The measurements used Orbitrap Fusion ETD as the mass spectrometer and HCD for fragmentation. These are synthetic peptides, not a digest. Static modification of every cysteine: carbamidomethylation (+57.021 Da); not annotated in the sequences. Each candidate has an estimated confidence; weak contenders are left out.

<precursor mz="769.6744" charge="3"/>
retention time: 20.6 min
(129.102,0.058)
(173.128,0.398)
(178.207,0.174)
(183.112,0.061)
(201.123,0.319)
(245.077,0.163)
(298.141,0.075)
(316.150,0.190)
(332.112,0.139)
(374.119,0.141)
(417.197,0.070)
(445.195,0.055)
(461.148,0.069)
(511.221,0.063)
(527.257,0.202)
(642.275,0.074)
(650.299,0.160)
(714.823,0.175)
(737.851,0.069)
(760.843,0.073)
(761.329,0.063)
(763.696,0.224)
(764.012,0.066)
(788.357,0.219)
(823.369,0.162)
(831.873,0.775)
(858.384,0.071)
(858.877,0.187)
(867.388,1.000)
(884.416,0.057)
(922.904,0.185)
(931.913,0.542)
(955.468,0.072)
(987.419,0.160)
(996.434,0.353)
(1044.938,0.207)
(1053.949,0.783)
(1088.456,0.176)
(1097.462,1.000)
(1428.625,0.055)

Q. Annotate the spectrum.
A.
| m/z | ion |
|---|---|
| 129.102 | y1-H2O |
| 173.128 | a2 |
| 183.112 | b2-H2O |
| 201.123 | b2 |
| 245.077 | int DE |
| 298.141 | b3-H2O |
| 316.150 | b3 |
| 332.112 | int SDE |
| 374.119 | int DEE |
| 417.197 | a4 |
| 445.195 | b4 |
| 461.148 | int SDEE |
| 527.257 | y4 |
| 650.299 | y11^2+ |
| 714.823 | y12^2+ |
| 788.357 | y13^2+ |
| 823.369 | y14-NH3^2+ |
| 831.873 | y14^2+ |
| 858.384 | y15-H2O^2+ |
| 858.877 | y15-NH3^2+ |
| 867.388 | y15^2+ |
| 884.416 | y7 |
| 922.904 | y16-H2O^2+ |
| 931.913 | y16^2+ |
| 955.468 | y8 |
| 987.419 | y17-H2O^2+ |
| 996.434 | y17^2+ |
| 1044.938 | y18-H2O^2+ |
| 1053.949 | y18^2+ |
| 1088.456 | y19-H2O^2+ |
| 1097.462 | y19^2+ |
| 1428.625 | y12 |

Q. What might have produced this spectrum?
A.
1. LSDEEASFESEQANKDHNEK (prob. 99%)

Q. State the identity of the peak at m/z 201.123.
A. m/z 201.123 is assigned as b2, that is, the first 2 residues (LS), charge 1+.

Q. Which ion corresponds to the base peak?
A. m/z 867.388 = y15^2+; the last 15 residues (ASFESEQANKDHNEK), charge 2+.

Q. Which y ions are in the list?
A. y4, y7, y8, y11, y12, y13, y14, y15, y16, y17, y18 and y19.

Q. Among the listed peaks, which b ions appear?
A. b2, b3 and b4.